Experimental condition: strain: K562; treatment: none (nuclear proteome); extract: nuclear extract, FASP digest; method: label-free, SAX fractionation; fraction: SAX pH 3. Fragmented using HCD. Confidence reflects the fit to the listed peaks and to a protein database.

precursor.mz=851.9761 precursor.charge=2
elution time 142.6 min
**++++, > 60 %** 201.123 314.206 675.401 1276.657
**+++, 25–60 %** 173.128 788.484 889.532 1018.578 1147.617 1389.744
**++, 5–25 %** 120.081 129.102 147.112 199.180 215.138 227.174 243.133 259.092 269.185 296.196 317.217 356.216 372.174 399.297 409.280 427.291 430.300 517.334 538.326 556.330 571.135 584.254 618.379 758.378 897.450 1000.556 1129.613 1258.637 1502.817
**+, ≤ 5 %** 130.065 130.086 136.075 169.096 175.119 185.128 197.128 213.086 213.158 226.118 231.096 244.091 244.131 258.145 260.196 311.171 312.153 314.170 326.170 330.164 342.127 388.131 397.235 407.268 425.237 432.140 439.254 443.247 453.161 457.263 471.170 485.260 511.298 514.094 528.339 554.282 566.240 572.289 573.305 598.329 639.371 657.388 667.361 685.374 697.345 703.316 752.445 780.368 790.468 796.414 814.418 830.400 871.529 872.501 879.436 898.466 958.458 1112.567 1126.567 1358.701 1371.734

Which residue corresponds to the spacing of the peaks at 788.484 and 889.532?
Difference 101.048, in line with threonine (T) (residue mass 101.048).

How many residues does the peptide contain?
16 residues long.

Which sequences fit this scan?
1. TVLLEEETLGTSLGLK - 99%

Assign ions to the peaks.
y1+ 147.11, y2+ 260.20, y3+ 317.22, y4+ 430.30, y5+ 517.33, y6+ 618.38, y7+ 675.40, y8+ 788.48, y9+ 889.53, y10+ 1018.58, y11+ 1147.62, y12+ 1276.66, y13+ 1389.74, y14+ 1502.82, b2+ 201.12, b3+ 314.21, b4+ 427.29, b5+ 556.33, b6+ 685.37, b7+ 814.42, y1-H2O+ 129.10, y1-NH3+ 130.09, y7-H2O+ 657.39, y9-H2O+ 871.53, y9-NH3+ 872.50, y10-H2O+ 1000.56, y11-H2O+ 1129.61, y12-H2O+ 1258.64, y13-H2O+ 1371.73, b3-H2O+ 296.20, b4-H2O+ 409.28, b5-H2O+ 538.33, b6-H2O+ 667.36, b7-H2O+ 796.41, b8-H2O+ 897.45, a2+ 173.13, a4+ 399.30, a5+ 528.34, int TL-H2O 197.13, int LL-CO 199.18, int ET-H2O 213.09, int VL 213.16, int TL 215.14, int LL 227.17, int ET 231.10, int LE 243.13, int SLG 258.15, int EE 259.09, int LLE 356.22, int LEE 372.17, int EEE 388.13, int LLEE 485.26

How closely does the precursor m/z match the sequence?
That is an error of -1.4 ppm, since the calculated m/z is 851.9773.

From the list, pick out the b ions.
b2, b3, b4, b5, b6 and b7.

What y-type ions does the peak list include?
y1, y2, y3, y4, y5, y6, y7, y8, y9, y10, y11, y12, y13 and y14.

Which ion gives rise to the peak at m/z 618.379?
m/z 618.379: y6+, the last 6 residues (TSLGLK), charge 1+.